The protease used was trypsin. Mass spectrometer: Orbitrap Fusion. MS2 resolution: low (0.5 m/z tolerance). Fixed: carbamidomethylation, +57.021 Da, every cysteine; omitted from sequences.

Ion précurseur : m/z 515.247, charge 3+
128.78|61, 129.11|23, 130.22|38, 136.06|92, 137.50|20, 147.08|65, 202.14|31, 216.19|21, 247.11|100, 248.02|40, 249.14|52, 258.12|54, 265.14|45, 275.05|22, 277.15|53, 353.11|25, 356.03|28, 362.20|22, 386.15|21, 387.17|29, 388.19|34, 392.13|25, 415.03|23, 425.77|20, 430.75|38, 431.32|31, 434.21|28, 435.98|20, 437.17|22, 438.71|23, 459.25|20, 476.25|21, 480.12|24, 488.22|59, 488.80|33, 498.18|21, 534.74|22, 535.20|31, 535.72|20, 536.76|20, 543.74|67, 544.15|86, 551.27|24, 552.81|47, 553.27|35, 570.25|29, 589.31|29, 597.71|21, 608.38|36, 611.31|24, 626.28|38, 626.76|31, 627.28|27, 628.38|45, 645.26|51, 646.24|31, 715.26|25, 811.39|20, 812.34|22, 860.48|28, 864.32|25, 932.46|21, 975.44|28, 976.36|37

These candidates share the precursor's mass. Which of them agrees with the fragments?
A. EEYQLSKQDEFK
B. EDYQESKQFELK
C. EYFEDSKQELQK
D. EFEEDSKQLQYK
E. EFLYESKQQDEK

EYFEDSKQELQK, listed as C.

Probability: 99%
Interpreted peaks: 136.06 immonium Y, 147.08 y1, 265.14 a2, 275.05 y2, 386.15 b6^2, 387.17 y6^2, 388.19 y3, 430.75 y7^2, 488.22 y8^2, 552.81 y9^2, 626.28 y10^2, 645.26 y5, 860.48 y7, 975.44 y8